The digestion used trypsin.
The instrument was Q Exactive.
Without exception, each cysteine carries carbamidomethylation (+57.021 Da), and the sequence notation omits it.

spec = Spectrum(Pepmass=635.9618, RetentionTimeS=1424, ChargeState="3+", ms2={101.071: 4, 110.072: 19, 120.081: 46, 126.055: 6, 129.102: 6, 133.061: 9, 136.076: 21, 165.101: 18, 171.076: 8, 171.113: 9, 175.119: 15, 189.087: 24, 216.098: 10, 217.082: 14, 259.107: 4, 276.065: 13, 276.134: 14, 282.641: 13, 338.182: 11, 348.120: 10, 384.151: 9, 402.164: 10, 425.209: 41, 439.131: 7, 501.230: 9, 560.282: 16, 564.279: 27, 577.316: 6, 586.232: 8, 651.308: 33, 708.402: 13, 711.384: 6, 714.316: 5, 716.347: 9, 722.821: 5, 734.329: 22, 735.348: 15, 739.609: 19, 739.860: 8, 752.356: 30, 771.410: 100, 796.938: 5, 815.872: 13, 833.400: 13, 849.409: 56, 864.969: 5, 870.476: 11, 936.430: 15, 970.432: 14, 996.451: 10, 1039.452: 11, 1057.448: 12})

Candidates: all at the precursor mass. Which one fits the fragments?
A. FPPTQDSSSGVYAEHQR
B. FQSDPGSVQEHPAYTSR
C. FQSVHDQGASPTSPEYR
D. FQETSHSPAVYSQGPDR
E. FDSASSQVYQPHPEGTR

The answer is C. The counts of b and y ions that match are 1 for A, 3 for B, 14 for C, 3 for D and 3 for E.

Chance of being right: 0.99
Matched peaks: Q immonium = 101.071 | H immonium = 110.072 | F immonium = 120.081 | Y immonium = 136.076 | int(TS-H2O) = 171.076 | y1 = 175.119 | int(TS) = 189.087 | int(QS) = 216.098 | b2-NH3 = 259.107 | b2 = 276.134 | y4²⁺ = 282.641 | y2 = 338.182 | y7²⁺ = 425.209 | y4 = 564.279 | y5 = 651.308 | b6 = 714.316 | y13²⁺ = 722.821 | y6 = 752.356 | y15²⁺ = 815.872 | y7 = 849.409 | y8 = 936.430 | b9 = 970.432 | b10-H2O = 1039.452